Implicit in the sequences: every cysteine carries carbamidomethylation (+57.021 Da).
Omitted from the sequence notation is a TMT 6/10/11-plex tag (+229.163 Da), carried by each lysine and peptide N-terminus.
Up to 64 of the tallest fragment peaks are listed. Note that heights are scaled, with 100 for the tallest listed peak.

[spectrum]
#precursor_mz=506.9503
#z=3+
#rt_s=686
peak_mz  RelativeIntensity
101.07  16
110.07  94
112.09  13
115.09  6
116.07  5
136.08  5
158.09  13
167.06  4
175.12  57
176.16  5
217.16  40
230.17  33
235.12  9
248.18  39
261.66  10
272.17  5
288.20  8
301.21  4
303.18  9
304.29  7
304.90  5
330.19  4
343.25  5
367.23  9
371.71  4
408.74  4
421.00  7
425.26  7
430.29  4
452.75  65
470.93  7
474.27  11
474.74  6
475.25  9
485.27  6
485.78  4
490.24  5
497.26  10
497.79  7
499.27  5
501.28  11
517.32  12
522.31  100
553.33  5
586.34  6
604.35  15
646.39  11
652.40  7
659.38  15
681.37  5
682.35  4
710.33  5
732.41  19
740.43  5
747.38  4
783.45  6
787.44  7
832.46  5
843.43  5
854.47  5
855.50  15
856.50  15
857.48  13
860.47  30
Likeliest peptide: ISSSQQHPHLR (secure, 99%)
PTMs: only the fixed ones | Molecular formula: C62[13C]4H108N21[15N]O19 | Theoretical neutral mass: 1517.8266 Da | Explained intensity: 57% | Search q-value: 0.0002 | From protein: Neurofibromin (Nf1, P97526) | Measured neutral mass: 1517.829 Da
Interpreted peaks: 175.12 = y1 | 288.20 = y2 | 425.26 = y3 | 522.31 = y4 | 261.66 = y4^2 | 659.38 = y5 | 330.19 = y5^2 | 787.44 = y6 | 343.25 = b1 | 430.29 = b2 | 517.32 = b3 | 604.35 = b4 | 732.41 = b5 | 860.47 = b6 | 499.27 = b7^2 | 158.09 = y1-NH3 | 586.34 = b4-H2O | 843.43 = b6-NH3 | 501.28 = precursor-NH3^3 | 235.12 = int. HP | 485.27 = int. HPHL | 101.07 = Imm-Q | 110.07 = Imm-H | 112.09 = Imm-R-NH3 | 230.17 = cleaved tag

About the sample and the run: The sample was obtained from Rattus norvegicus. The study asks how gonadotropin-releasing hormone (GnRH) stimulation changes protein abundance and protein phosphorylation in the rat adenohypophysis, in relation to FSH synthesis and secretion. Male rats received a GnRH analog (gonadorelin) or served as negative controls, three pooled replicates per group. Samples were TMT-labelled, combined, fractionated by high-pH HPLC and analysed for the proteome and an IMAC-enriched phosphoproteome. Experimental condition: material: adenohypophysis; multiplexed conditions: negative control and GnRH (gonadorelin) treated. Protease used: trypsin. Acquisition details: instrument Q Exactive HF, fragmentation HCD.